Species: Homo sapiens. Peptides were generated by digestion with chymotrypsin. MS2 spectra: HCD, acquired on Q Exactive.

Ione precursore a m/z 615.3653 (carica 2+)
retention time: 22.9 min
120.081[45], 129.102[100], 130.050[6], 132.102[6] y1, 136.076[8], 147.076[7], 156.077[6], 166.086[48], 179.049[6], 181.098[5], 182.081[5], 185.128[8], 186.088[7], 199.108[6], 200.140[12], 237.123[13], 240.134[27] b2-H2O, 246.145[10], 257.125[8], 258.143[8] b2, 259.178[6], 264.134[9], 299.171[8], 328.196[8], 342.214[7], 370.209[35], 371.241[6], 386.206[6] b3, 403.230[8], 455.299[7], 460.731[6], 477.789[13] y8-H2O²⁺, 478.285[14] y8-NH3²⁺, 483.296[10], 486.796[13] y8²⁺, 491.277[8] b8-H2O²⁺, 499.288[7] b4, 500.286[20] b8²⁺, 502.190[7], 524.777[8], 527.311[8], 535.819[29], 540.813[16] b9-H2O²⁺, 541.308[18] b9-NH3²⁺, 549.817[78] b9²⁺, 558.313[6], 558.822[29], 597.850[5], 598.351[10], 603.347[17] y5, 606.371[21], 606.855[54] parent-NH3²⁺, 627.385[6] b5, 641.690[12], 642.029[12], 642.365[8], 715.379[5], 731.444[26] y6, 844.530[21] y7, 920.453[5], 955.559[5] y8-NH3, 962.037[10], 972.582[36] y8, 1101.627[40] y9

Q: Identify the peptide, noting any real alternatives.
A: KEQIKRESVL [very strong]

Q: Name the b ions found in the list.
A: b2, b3, b4, b5, b8 and b9.

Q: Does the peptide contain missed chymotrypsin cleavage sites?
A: Missed sites: 0.